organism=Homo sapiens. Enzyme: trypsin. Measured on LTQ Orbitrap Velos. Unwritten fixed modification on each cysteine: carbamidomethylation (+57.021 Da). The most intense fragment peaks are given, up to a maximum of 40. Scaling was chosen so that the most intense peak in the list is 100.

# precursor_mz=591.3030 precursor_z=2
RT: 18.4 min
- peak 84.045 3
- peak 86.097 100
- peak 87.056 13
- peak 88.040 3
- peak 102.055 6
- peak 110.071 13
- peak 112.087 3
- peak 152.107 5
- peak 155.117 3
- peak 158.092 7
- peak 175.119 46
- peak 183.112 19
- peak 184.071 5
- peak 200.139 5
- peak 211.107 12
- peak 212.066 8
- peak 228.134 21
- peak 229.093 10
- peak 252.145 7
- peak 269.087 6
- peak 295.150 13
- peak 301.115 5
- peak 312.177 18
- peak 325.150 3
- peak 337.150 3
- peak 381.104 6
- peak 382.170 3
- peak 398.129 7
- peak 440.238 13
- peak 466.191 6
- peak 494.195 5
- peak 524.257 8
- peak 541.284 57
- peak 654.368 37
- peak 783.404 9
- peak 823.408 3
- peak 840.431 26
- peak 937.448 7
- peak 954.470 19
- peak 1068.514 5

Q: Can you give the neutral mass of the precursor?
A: 1180.591 Da, found by subtracting 1.00728 from the m/z and multiplying the difference by 2.

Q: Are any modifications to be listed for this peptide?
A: No, none to report.

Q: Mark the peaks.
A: imm L/I 86.097, y4 541.284, y1 175.119, y5 654.368, y7 840.431, b2 228.134, y8 954.470, y2 312.177, imm H 110.071, y2-NH3 295.150, y3 440.238, imm N 87.056, b2-NH3 211.107, internal-NN 229.093, y6 783.404, y4-NH3 524.257, y8-NH3 937.448, y1-NH3 158.092, imm E 102.055, y9 1068.514, a2 200.139, internal-NGE 301.115, imm R-NH3 112.087, b4-NH3 382.170, y7-NH3 823.408, imm E-H2O 84.045, b3-NH3 325.150

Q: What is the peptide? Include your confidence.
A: LNNGEITQHR (prob. 0.99)

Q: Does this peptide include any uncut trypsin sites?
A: None were missed.

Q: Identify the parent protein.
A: C4b-binding protein alpha chain (C4BPA, P04003), residues 370 to 379.

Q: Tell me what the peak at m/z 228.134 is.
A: That peak, m/z 228.134, is b2: the first 2 residues (LN), charge 1+.